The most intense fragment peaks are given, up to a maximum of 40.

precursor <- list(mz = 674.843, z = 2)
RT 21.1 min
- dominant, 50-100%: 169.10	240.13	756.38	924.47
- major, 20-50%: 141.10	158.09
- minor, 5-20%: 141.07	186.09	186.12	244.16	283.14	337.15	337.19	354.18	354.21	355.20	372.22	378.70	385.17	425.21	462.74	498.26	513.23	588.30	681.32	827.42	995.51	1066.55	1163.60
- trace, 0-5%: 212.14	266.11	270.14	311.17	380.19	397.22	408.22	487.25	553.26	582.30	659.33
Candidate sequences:
#1 NAPAAPAPATDQPK: confident
Modified residues: none
Matched intensity: 95%
Bond coverage: 11 of 13
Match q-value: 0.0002
Protein: Protein-export membrane protein SecG (secG, A0A0K2G8Z0)
Organism: Nitrospira moscoviensis
Precursor neutral mass: 1347.671 Da
Marked peaks: y(2) +PK 244.16; y(3) +Q 372.22; y(4) +D 487.25; y(5) +T 588.30; y(6) +A 659.33; y(7) +P 756.38; y(7)^2 378.70; y(8) +A 827.42; y(9) +P 924.47; y(9)^2 462.74; y(10) +A 995.51; y(10)^2 498.26; y(11) +A 1066.55; y(12) +P 1163.60; y(12)^2 582.30; b(2) +NA 186.09; b(3) +P 283.14; b(4) +A 354.18; b(5) +A 425.21; y(3)-H2O 354.21; y(3)-NH3 355.20; b(3)-NH3 266.11; b(4)-NH3 337.15; a(2) 158.09; a(5) 397.22; internal AP-CO 141.10; internal AP 169.10; internal APA 240.13; internal PAT 270.14; internal APAA 311.17; internal PAAP 337.19; internal PATD 385.17; internal PAAPA 408.22; internal PATDQ 513.23; internal PAPATD 553.26

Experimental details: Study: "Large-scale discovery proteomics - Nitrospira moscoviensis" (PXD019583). The origin of the sample is Nitrospira moscoviensis. Conditions of this sample: run type: fraction series; strain: M-1; genome: NZ_CP011801.1; material: cells; medium: NOB mineral salts medium with nitrite; setting: membrane bioreactor, steady state; extract: soluble protein fraction, high pH reversed-phase fractionated; fraction: high pH fraction 2. The proteins underwent trypsin digestion. Instrument | Q Exactive.